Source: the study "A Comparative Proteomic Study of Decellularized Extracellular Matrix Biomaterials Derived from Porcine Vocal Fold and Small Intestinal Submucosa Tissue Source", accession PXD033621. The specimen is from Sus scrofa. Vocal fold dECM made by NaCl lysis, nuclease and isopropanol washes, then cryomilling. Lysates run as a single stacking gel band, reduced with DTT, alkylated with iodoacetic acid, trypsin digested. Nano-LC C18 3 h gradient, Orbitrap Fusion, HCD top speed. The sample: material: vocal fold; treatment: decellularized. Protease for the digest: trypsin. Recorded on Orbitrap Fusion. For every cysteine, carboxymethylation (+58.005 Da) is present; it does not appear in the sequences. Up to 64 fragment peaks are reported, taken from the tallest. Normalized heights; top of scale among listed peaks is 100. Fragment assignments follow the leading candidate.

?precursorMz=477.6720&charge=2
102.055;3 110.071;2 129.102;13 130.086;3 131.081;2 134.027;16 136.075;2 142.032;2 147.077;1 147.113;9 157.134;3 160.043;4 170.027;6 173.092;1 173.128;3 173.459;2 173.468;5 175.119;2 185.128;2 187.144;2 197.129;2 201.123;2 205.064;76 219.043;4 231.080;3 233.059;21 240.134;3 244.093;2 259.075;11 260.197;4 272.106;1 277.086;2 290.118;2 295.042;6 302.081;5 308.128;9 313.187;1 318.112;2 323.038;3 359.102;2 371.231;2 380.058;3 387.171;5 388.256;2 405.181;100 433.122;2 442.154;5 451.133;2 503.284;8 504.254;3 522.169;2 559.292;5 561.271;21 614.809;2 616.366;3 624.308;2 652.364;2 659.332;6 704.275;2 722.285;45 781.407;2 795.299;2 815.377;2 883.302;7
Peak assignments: [(147.113, "y1+"), (308.128, "y2+"), (405.181, "y3+"), (504.254, "y4+"), (561.271, "y5+"), (722.285, "y6+"), (883.302, "y7+"), (442.154, "y7++"), (233.059, "b2+"), (129.102, "y1-H2O+"), (130.086, "y1-NH3+"), (290.118, "y2-H2O+"), (387.171, "y3-H2O+"), (205.064, "a2+"), (197.129, "internal VP"), (219.043, "internal CG"), (231.080, "internal PC-CO"), (259.075, "internal PC"), (295.042, "internal CC-CO"), (318.112, "internal CGV"), (323.038, "internal CC"), (380.058, "internal CCG")]
Matches:
1) ACCGVPCK | very high, 99%
PTMs: only the fixed ones | Calculated mass: 953.3293 Da | Precursor error: +0.2 ppm | Cleavages seen: 7 of 7 | Measured neutral mass: 953.329 Da | Order not shown by the fragments: none